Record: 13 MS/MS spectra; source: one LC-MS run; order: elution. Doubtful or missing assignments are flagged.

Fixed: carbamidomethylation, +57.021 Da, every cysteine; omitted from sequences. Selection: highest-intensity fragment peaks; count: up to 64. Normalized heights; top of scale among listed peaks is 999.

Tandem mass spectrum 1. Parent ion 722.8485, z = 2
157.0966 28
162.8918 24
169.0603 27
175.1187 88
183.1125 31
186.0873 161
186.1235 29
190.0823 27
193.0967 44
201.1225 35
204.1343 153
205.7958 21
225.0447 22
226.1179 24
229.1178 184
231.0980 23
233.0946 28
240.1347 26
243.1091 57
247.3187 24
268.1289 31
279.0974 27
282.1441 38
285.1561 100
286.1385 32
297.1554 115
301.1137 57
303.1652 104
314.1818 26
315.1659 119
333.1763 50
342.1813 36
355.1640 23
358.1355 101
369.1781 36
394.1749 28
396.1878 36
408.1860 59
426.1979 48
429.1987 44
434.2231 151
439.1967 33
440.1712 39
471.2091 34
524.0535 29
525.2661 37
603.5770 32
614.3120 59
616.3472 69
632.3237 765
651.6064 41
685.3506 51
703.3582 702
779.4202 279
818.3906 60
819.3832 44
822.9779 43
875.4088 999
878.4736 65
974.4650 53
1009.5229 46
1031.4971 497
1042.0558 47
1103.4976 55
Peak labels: 204.1343 (y2 +GK); 333.1763 (y3 +E); 434.2231 (y4 +T); 632.3237 (y6 +PT); 703.3582 (y7 +A); 818.3906 (y8 +D); 875.4088 (y9 +G); 1031.4971 (y11 +GV); 229.1178 (b2 +LD); 286.1385 (b3 +G); 186.1235 (y2-H2O); 315.1659 (y3-H2O); 614.3120 (y6-H2O); 685.3506 (y7-H2O); 429.1987 (y9-H2O++); 268.1289 (b3-H2O); 396.1878 (b4-H2O); 201.1225 (a2); 157.0966 (int(GV)); 186.0873 (int(GQ)); 231.0980 (int(TE)); 243.1091 (int(GQG)); 285.1561 (int(QGV)); 301.1137 (int(DGQ)); 358.1355 (int(DGQG))
Sequence: LDGQGVGDAPTTEGK (0.99)
Precursor mass error: -1.2 ppm
Bonds covered: 10 of 14

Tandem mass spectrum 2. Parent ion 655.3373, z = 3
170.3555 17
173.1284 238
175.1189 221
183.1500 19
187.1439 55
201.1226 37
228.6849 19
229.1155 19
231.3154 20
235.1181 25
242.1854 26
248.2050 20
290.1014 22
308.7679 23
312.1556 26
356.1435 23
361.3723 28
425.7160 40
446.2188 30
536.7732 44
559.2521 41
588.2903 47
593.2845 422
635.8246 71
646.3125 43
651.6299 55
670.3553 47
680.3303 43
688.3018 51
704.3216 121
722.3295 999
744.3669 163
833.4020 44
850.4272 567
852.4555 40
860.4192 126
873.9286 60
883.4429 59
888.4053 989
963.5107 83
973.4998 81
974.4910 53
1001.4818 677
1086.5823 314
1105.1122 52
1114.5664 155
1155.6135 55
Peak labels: 175.1189 (y1 +R); 593.2845 (y5); 722.3295 (y6 +E); 850.4272 (y7 +K); 425.7160 (y7++); 963.5107 (y8 +I); 201.1226 (b2 +TV); 888.4053 (b8); 1001.4818 (b9 +I); 1114.5664 (b10 +I); 704.3216 (y6-H2O); 833.4020 (y7-NH3); 680.3303 (y12-H2O++); 873.9286 (y15-NH3++); 312.1556 (b3-H2O); 173.1284 (a2); 1086.5823 (a10); 229.1155 (int(VE)); 242.1854 (int(IK))
Sequence: TVETRDGEIIKESTTER (0.90)
Precursor mass error: +2.2 ppm
Bonds covered: 7 of 16

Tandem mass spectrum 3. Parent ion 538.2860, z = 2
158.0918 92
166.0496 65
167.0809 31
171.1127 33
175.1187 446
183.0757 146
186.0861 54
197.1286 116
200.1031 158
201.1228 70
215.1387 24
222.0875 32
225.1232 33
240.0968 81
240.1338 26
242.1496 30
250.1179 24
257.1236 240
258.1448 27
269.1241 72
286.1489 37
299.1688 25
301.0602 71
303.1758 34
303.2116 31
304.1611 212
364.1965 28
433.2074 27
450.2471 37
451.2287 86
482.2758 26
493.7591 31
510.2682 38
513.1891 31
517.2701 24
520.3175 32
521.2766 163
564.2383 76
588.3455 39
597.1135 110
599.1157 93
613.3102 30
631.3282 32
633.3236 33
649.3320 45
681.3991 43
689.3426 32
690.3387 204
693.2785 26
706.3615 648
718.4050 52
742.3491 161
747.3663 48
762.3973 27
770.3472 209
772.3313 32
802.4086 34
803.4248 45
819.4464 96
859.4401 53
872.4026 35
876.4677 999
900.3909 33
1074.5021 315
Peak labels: 175.1187 (y1 +R); 303.1758 (y2 +Q); 450.2471 (y3 +F); 521.2766 (y4 +A); 649.3320 (y5 +Q); 706.3615 (y6 +G); 819.4464 (y7 +L); 876.4677 (y8 +G); 200.1031 (b2 +AQ); 257.1236 (b3 +G); 158.0918 (y1-NH3); 286.1489 (y2-NH3); 689.3426 (y6-NH3); 802.4086 (y7-NH3); 859.4401 (y8-NH3); 183.0757 (b2-NH3); 240.0968 (b3-NH3); 171.1127 (int(GL)); 186.0861 (int(QG)); 299.1688 (int(QGL))
Sequence: AQGLGQAFQR (0.99)
Precursor mass error: +0.4 ppm
Bonds covered: 8 of 9

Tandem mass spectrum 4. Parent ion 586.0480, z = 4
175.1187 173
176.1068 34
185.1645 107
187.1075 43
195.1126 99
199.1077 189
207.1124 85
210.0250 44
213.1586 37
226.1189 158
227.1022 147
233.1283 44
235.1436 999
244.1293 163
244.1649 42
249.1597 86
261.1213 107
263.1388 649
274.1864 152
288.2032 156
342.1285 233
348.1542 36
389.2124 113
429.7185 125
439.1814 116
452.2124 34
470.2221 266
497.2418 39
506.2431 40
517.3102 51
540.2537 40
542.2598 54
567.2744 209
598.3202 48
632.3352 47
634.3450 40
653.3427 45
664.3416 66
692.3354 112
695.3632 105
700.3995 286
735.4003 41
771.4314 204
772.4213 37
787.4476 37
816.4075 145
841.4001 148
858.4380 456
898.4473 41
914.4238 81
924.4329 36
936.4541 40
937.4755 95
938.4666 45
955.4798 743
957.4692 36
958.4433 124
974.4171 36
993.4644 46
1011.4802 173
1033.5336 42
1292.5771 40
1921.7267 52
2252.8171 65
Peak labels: 261.1213 (y2 +NQ); 389.2124 (y3 +K); 195.1126 (y3++); 517.3102 (y4 +K); 632.3352 (y5 +D); 858.4380 (y7 +PE); 429.7185 (y7++); 955.4798 (y8 +P); 263.1388 (b2 +VY); 841.4001 (y7-NH3); 937.4755 (y8-H2O); 938.4666 (y8-NH3); 235.1436 (a2); 199.1077 (int(PE-CO)); 227.1022 (int(PE)); 244.1293 (int(DK)); 342.1285 (int(PED)); 348.1542 (int(PYS)); 439.1814 (int(PPED)); 470.2221 (int(PEDK)); 542.2598 (int(PPPYS)); 567.2744 (int(PEDKP)); 598.3202 (int(PEDKK))
Sequence: VYLPEDKPPPYSPPEDKKNQ (0.90)
Precursor mass error: -0.4 ppm
Bonds covered: 7 of 19

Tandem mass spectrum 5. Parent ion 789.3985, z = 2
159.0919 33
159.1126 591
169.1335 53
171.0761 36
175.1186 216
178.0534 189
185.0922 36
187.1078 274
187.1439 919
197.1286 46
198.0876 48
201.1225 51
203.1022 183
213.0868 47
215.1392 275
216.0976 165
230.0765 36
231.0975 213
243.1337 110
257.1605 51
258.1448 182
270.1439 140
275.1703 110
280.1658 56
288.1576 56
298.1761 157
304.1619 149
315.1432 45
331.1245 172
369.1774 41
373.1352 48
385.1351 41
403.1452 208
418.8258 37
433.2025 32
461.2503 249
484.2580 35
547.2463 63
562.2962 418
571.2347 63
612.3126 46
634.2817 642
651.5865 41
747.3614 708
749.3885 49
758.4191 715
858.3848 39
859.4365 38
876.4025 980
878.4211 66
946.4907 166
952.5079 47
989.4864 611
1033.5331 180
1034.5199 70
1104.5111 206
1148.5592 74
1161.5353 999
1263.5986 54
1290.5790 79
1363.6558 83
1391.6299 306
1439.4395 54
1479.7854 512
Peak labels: 275.1703 (y2 +QK); 461.2503 (y3 +W); 562.2962 (y4 +T); 758.4191 (y6 +PV); 946.4907 (y8 +ST); 1033.5331 (y9 +S); 1148.5592 (y10 +D); 1363.6558 (y12 +TN); 215.1392 (b2 +TI); 257.1605 (y2-H2O); 258.1448 (y2-NH3); 197.1286 (b2-H2O); 298.1761 (b3-H2O); 187.1439 (a2); 331.1245 (int(TND)); 484.2580 (int(PVTW)); 612.3126 (int(PVTWQ)); 159.0919 (imm W)
Sequence: TITNDSSTPVTWQK (0.90)
Precursor mass error: +5.8 ppm
Bonds covered: 8 of 13

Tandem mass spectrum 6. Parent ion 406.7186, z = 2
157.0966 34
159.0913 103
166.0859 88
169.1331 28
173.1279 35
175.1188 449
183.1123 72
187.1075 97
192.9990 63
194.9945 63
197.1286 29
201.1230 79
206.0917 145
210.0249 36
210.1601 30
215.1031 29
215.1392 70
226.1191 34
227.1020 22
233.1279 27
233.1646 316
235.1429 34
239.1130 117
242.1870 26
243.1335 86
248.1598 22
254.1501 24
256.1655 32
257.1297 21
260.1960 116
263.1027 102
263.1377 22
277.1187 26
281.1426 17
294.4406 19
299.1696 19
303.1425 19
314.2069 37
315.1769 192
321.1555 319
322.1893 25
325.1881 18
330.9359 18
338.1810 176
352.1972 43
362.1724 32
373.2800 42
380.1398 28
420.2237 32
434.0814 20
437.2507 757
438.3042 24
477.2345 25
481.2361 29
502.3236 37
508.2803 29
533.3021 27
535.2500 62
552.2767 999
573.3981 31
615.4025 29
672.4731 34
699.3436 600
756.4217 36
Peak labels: nothing assigned
Sequence: unassigned

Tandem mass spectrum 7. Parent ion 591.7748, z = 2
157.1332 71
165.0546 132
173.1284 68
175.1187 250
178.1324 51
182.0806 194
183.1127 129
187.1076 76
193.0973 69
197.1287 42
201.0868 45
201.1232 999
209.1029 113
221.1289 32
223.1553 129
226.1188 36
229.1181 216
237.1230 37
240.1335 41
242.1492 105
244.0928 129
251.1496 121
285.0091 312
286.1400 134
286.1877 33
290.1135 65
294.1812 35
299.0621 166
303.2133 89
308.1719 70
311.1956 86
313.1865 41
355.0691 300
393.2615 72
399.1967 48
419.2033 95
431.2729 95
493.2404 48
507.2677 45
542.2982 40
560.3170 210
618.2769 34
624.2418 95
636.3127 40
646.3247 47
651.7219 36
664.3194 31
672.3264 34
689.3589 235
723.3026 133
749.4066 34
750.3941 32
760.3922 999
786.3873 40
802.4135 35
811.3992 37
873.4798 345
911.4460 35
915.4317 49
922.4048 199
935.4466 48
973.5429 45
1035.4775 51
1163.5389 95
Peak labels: nothing assigned
Sequence: unknown

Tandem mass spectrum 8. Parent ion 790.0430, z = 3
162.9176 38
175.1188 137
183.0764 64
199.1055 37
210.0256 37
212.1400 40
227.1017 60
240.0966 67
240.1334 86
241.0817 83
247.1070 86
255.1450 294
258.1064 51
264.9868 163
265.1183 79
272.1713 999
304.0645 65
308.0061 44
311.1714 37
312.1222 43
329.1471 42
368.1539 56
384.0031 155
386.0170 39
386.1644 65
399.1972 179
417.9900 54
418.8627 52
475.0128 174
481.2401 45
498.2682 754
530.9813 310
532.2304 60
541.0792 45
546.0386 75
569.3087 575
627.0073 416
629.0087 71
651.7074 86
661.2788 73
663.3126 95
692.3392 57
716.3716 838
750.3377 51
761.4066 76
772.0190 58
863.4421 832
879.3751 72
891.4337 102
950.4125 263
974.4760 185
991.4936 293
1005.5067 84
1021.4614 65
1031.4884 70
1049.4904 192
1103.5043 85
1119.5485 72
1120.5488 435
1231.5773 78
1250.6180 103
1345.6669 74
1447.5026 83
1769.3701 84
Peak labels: 175.1188 (y1 +R); 272.1713 (y2 +P); 498.2682 (y4 +PE); 569.3087 (y5 +A); 716.3716 (y6 +F); 863.4421 (y7 +F); 991.4936 (y8 +Q); 1120.5488 (y9 +E); 879.3751 (b7); 950.4125 (b8 +A); 1049.4904 (b9 +V); 255.1450 (y2-NH3); 481.2401 (y4-NH3); 974.4760 (y8-NH3); 1231.5773 (y10-NH3); 532.2304 (b4-H2O); 661.2788 (b5-H2O); 1031.4884 (b9-H2O); 1103.5043 (b10-NH3); 265.1183 (a2); 227.1017 (int(PE)); 329.1471 (int(AQE))
Sequence: EYEKEEAAVAQEQFFAPEPR (0.98)
Precursor mass error: +2.2 ppm
Bonds covered: 11 of 19

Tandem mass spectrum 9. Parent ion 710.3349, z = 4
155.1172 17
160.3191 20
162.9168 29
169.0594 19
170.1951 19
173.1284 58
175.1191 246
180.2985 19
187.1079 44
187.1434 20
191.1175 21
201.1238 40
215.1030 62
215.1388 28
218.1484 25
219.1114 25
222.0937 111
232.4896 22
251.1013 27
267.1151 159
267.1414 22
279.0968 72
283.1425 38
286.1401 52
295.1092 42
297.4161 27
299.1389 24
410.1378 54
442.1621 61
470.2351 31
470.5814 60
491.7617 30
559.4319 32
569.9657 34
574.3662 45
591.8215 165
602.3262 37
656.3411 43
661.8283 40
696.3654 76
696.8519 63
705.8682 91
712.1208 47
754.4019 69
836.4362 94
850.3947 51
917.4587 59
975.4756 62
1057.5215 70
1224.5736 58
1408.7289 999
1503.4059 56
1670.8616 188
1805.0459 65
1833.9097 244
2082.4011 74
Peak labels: 175.1191 (y1 +R); 574.3662 (y5); 591.8215 (y10++); 656.3411 (y11++ +E); 1408.7289 (y12 +P); 754.4019 (y13++ +V); 1670.8616 (y14 +Y); 1833.9097 (y15 +Y); 917.4587 (y15++); 295.1092 (b2 +MY); 410.1378 (b3 +D); 267.1151 (a2); 187.1079 (int(DV-CO)); 191.1175 (int(AF-CO)); 215.1030 (int(DV)); 219.1114 (int(AF)); 251.1013 (int(YD-CO)); 279.0968 (int(YD)); 286.1401 (int(DVA)); 442.1621 (int(YDY))
Sequence: MYDVAFYDYYVPEGERHESALKR (0.90)
Precursor mass error: -0.5 ppm
Bonds covered: 10 of 22

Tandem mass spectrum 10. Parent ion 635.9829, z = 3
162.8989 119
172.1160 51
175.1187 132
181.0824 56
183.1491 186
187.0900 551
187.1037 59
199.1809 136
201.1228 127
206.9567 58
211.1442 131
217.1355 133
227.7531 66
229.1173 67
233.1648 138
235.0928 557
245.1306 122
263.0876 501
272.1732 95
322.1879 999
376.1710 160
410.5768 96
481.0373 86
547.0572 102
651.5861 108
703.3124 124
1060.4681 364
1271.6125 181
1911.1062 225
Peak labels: 175.1187 (y1 +R); 322.1879 (y2 +F); 703.3124 (y5 +HED); 1060.4681 (y8 +TQQ); 263.0876 (b2 +MM); 376.1710 (b3 +L); 235.0928 (a2); 183.1491 (int(PL-CO)); 211.1442 (int(PL)); 217.1355 (int(ML-CO)); 245.1306 (int(ML))
Sequence: MMLLFPLTQQHEDFR (0.90)
Precursor mass error: -0.4 ppm
Bonds covered: 6 of 14

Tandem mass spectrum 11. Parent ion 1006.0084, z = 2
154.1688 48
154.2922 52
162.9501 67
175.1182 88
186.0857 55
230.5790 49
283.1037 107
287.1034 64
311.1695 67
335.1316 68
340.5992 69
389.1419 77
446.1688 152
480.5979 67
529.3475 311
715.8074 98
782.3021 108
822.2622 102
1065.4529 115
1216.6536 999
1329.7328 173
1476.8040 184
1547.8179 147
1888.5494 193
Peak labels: 175.1182 (y1 +R); 529.3475 (y5); 1216.6536 (y12); 1329.7328 (y13 +I); 1476.8040 (y14 +F); 1547.8179 (y15 +A); 283.1037 (b3-H2O); 446.1688 (b4-H2O); 335.1316 (int(GNY))
Sequence: EGNYAFIGESVSLDLAVAR (0.90)
Precursor mass error: -1.8 ppm
Bonds covered: 6 of 18

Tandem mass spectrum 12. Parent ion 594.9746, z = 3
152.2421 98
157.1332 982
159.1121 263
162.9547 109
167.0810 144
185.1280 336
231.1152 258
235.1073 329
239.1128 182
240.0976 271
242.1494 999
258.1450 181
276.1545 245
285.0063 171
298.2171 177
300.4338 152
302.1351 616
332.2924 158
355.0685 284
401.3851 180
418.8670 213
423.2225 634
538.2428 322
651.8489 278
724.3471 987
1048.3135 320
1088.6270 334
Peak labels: 276.1545 (y2 +EK); 423.2225 (y3 +F); 538.2428 (y4 +D); 724.3471 (y6 +SV); 185.1280 (b2 +AL); 258.1450 (y2-H2O); 157.1332 (a2); 231.1152 (int(MV)); 235.1073 (int(FS)); 242.1494 (int(LQ)); 302.1351 (int(SVD))
Sequence: ALLQMVQQFSVDFEK (0.90)
Precursor mass error: -0.1 ppm
Bonds covered: 5 of 14

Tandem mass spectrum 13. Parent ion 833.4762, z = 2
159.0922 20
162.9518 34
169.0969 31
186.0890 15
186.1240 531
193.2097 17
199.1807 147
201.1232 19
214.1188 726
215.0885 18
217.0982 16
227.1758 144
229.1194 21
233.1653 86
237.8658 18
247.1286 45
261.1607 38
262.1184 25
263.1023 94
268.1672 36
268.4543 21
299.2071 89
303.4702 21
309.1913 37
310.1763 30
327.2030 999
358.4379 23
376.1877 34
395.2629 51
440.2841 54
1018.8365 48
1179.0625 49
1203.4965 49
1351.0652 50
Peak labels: nothing assigned
Sequence: no confident match

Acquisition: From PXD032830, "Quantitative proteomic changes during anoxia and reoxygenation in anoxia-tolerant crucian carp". The study asks how the proteome of the anoxia-tolerant crucian carp responds to anoxia and reoxygenation. Brain, heart and liver from fish kept in normoxia, five days of anoxia, or five days of anoxia plus one day of reoxygenation (six fish per group) were analysed by label-free proteomics. Recorded for this sample: organism: Carassius carassius. Proteolysis: trypsin. Tandem mass spectra were obtained on Q Exactive.